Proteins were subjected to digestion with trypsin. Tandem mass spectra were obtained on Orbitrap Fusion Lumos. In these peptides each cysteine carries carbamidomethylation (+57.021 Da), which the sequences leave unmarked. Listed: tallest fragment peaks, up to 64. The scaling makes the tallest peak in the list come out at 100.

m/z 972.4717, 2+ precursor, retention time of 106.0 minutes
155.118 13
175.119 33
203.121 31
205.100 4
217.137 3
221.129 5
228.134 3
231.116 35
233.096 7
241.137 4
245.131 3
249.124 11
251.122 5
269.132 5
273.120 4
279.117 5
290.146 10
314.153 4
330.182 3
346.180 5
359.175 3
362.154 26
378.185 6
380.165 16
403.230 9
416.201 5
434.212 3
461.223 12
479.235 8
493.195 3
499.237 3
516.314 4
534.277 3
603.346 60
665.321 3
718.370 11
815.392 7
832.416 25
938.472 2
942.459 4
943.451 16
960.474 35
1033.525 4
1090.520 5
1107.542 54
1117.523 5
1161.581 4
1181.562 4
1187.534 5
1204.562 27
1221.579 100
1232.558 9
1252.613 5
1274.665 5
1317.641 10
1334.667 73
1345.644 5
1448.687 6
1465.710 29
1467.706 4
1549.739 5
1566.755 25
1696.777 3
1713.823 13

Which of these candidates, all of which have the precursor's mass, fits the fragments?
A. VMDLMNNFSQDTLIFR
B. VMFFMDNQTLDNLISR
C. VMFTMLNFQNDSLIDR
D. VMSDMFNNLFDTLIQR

Candidate C. Matches among the b and y ions: 3 for A, 5 for B, 17 for C and 3 for D.

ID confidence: confident
Peak labels: 175.119 y1; 203.121 a2; 205.100 int(TM-CO); 217.137 int(ML-CO); 221.129 int(FT-CO); 228.134 int(LN); 231.116 b2; 233.096 int(TM); 245.131 int(ML); 249.124 int(FT); 251.122 int(MF-CO); 273.120 y2-NH3; 279.117 int(MF); 290.146 y2; 346.180 int(TML); 359.175 int(MLN); 362.154 int(MFT-H2O); 378.185 b3; 380.165 int(MFT); 403.230 y3; 461.223 b4-H2O; 479.235 b4; 516.314 y4; 603.346 y5; 718.370 y6; 815.392 y7-NH3; 832.416 y7; 942.459 y8-H2O; 943.451 y8-NH3; 960.474 y8; 1090.520 y9-NH3; 1107.542 y9; 1204.562 y10-NH3; 1221.579 y10; 1317.641 y11-NH3; 1334.667 y11; 1448.687 y12-NH3; 1465.710 y12; 1549.739 y13-NH3; 1566.755 y13; 1713.823 y14